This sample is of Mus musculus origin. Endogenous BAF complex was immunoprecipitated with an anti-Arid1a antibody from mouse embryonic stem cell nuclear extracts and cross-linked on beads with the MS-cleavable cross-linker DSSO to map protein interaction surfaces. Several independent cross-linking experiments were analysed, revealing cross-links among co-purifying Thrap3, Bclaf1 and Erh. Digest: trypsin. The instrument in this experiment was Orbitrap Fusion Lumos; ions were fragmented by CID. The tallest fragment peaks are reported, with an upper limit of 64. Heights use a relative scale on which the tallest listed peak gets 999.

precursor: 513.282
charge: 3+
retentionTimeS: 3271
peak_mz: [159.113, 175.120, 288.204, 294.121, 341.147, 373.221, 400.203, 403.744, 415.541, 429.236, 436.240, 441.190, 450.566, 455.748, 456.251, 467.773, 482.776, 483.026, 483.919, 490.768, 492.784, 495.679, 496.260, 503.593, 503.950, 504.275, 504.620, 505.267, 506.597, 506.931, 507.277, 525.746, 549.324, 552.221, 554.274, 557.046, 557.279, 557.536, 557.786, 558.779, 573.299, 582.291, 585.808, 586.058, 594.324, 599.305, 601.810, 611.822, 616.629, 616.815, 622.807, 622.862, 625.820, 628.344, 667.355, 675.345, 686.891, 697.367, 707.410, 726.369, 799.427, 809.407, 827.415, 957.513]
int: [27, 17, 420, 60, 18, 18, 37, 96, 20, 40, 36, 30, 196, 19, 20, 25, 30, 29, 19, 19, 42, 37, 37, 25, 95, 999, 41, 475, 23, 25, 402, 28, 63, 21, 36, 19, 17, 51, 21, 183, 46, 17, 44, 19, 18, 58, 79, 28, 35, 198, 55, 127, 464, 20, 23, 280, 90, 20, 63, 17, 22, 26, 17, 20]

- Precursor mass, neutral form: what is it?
  1536.824 Da, calculated as (m/z − 1.00728) × 3.

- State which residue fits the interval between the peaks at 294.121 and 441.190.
  Gap: 147.069 | Match: phenylalanine (F) | Residue mass: 147.068

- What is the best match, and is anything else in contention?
  [Formyl]-HQFILSRPQDLR
Certainty: 0.85
Alternatives: something unlisted [0.15]

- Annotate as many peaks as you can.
  b8++ (504.275), b10++ (625.820), y2 (288.204), precursor-H2O+++ (507.277), b10-H2O++ (616.815), y10++ (622.862), y11++ (686.891), y9++ (549.324), b2 (294.121), y8++ (492.784), b4 (554.274), y7++ (436.240), b3 (441.190), b5 (667.355), y5 (628.344), b7++ iso1 (456.251), b7++ (455.748), int. PQD (341.147), y1 (175.120)

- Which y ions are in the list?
  y1, y2, y5, y7, y8, y9, y10 and y11.

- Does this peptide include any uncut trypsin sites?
  There are none.